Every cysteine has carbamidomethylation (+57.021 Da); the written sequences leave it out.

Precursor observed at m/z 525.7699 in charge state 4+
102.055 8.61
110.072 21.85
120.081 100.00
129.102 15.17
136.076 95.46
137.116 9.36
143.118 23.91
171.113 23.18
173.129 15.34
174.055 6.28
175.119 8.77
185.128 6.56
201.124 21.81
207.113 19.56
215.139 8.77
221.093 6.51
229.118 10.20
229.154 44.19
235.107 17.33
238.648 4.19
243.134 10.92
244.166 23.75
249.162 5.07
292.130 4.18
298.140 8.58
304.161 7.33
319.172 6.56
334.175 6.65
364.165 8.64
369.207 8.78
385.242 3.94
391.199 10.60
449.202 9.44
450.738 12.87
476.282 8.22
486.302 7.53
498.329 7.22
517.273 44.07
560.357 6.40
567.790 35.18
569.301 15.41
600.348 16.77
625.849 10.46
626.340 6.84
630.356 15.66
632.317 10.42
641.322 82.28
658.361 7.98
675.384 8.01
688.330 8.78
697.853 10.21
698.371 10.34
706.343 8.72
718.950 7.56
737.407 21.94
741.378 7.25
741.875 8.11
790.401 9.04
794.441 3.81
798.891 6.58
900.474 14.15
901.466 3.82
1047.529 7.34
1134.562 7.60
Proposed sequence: VAYGIDSLFSFYHNKPKN (0.99)
PTMs: none | Molecular formula: C99H142N24O27 | Mass error: +1.4 ppm | Share of listed intensity explained: 65% | Source protein: Actin-related protein 5 (ACTR5, Q9H9F9) | Location: 161-178 | Residues the ladder does not order: V1-A2, K15-N18
Identified fragments: y4 at 486.302; y5 at 600.348; y6 at 737.407; y6 2+ at 369.207; y7 at 900.474; y7 2+ at 450.738; y8 at 1047.529; y9 at 1134.562; y9 2+ at 567.790; y10 2+ at 641.322; y11 2+ at 697.853; y12 2+ at 741.378; y13 2+ at 798.891; b2 at 171.113; b3 at 334.175; b4 at 391.199; b7 at 706.343; y10-H2O 2+ at 632.317; b7-H2O at 688.330; a2 at 143.118; SL-CO internal at 173.129; SL internal at 201.124; AY-CO internal at 207.113; YG internal at 221.093; ID internal at 229.118; AY internal at 235.107; AYG internal at 292.130; YGID internal at 449.202; imm. H at 110.072; imm. F at 120.081; imm. Y at 136.076; y12 2+ iso1 at 741.875

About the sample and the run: Sample from Homo sapiens. Sample details: strain: Jurkat; extract: K-GG peptide immunoprecipitation; method: SILAC triple labelling (light/medium/heavy), basic reversed-phase fractionation; fraction: basic reversed-phase fraction 1. Fragment ions were generated by HCD.